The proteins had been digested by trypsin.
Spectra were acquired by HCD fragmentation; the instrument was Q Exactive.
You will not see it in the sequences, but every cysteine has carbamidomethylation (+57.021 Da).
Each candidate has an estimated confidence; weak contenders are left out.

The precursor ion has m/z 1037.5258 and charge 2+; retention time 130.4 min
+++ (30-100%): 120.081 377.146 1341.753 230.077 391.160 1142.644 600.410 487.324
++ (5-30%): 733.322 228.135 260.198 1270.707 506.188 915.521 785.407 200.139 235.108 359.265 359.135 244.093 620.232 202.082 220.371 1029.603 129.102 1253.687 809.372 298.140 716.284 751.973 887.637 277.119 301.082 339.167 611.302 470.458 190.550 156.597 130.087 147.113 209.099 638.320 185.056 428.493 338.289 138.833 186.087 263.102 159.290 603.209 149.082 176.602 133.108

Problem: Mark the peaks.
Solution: {"imm. F": 120.081, "b_3": 377.146, "y_12": 1341.753, "b_2": 230.077, "int FEN": 391.160, "y_10": 1142.644, "y_5": 600.410, "y_4": 487.324, "b_6": 733.322, "int NI": 228.135, "y_2": 260.198, "y_11": 1270.707, "b_4": 506.188, "y_8": 915.521, "int NI-CO": 200.139, "int DF-CO": 235.108, "y_3": 359.265, "b_3-H2O": 359.135, "int EN": 244.093, "b_5": 620.232, "a_2": 202.082, "y_1-H2O": 129.102, "y_11-NH3": 1253.687, "b_6-NH3": 716.284, "int FE": 277.119, "y_1-NH3": 130.087, "y_1": 147.113, "int DF": 263.102, "b_5-NH3": 603.209}

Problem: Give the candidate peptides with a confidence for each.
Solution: NDFENIAQNLDEALQVLK
Est. probability: 99%

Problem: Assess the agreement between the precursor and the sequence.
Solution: The error is -0.4 ppm relative to the theoretical m/z of 1037.5262.

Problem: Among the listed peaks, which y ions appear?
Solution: y1, y2, y3, y4, y5, y8, y10, y11 and y12.

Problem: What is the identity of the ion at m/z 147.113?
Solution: Ion: y_1. m/z: 147.113. Corresponds to the last residue (K), charge 1+.